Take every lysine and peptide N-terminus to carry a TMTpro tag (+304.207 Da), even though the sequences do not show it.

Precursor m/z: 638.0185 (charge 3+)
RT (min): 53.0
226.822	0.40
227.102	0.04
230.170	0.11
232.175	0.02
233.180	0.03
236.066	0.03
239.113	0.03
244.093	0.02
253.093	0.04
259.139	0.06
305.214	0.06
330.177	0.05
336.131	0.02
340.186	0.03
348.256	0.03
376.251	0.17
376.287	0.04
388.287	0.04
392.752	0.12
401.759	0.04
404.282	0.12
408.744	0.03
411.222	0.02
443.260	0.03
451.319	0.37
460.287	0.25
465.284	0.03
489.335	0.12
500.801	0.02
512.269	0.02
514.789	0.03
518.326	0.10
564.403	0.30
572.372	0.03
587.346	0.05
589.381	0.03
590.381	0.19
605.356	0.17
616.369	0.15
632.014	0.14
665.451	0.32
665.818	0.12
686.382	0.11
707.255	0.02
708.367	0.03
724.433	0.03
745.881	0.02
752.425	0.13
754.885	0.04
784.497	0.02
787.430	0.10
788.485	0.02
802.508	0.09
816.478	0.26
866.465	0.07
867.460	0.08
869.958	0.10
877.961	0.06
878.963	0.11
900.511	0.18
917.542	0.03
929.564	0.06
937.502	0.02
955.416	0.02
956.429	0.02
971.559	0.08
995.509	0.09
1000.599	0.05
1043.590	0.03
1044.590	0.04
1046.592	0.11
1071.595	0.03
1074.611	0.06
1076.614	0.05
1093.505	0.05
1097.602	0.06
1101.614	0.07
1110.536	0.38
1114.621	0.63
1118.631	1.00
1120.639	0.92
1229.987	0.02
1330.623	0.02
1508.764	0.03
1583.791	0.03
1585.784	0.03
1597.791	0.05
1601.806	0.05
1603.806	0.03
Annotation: cleaved tag (305.214), a1 (376.287), y4-18^2 (392.752), y4^2 (401.759), b1 (404.282), y1 (451.319), y6-18^2 (514.789), b2 (518.326), y2 (564.403), b3-18 (587.346), b3 (605.356), precursor-18^3 (632.014), y3 (665.451), b9-18^2 (665.818), a4 (724.433), y10-18^2 (745.881), b4 (752.425), y10^2 (754.885), y4-18 (784.497), y4 (802.508), b5 (866.465), y5-17 (900.511), y5 (917.542), b6 (995.509), b7-17 (1093.505), b7 (1110.536), b9-18 (1330.623), y10 (1508.764)
First choice: VNSFNEDHTLK
Reliability: 0.99
PTMs: only the fixed ones
Chemical formula: C72[13C]14H136N18[15N]4O26
Explained intensity: 33%
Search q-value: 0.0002
Source protein: Uncharacterized protein (Bd2429, Q6MKG4)
Taxon: Bdellovibrio bacteriovorus
Observed mass: 1911.034 Da
Order not shown by the fragments: none

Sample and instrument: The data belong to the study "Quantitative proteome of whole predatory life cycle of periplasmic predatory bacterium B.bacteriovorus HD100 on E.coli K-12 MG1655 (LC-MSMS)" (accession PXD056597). Organism(s): Bdellovibrio bacteriovorus HD100. Conditions of this sample: strain: HD100 and K-12 MG1655; material: cell pellet; genotype: wild type; medium: Ca/HEPES buffer. The protein sample was treated with trypsin for digestion. MS/MS acquired on Orbitrap Fusion Lumos.